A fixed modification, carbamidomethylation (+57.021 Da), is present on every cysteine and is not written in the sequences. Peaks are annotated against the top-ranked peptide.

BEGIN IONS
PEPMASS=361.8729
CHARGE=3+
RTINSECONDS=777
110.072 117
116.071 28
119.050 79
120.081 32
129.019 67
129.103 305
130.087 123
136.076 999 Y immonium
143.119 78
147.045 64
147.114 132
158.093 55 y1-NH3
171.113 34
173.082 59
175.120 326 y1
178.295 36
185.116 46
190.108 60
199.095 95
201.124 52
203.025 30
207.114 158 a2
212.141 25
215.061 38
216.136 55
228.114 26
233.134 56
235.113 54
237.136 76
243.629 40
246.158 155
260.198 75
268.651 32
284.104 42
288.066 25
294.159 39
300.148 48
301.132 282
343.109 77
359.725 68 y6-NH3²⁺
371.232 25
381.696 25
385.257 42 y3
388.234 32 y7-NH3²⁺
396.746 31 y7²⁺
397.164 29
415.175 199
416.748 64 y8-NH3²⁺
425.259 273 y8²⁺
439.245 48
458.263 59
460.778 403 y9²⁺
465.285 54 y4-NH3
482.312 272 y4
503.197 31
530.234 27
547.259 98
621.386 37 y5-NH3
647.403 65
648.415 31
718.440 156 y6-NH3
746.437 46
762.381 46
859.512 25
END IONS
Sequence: YAGGPRPPIR
Estimated confidence: confident, 99%
Not ruled out: none close
Formula: C49H78N16O12
Matched intensity: 47%
Bond coverage: 6 of 9
Species: Homo sapiens
Observed mass: 1082.597 Da

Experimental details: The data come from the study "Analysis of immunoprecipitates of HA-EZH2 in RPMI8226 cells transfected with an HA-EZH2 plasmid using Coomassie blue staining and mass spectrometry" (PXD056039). Species of origin: Homo sapiens. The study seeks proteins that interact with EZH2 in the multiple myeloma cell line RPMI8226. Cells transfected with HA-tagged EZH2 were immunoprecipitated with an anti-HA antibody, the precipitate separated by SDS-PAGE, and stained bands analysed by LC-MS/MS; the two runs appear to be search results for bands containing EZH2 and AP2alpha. Anti-HA immunoprecipitation from HA-EZH2-transfected RPMI8226 cells; SDS-PAGE, Coomassie-stained bands excised, reduced/alkylated, trypsin digested; nano-LC-MS/MS on LTQ Orbitrap with 1100 HPLC. Sample conditions: strain: RPMI8226; material: myeloma cell line immunoprecipitate; genotype: transfected with HA-EZH2 plasmid; treatment: anti-HA immunoprecipitation (bait HA-EZH2); extract: anti-HA immunoprecipitate, SDS-PAGE gel band, trypsin digest. Proteins were proteolysed with trypsin. The instrument was LTQ Orbitrap, and the fragmentation method was HCD.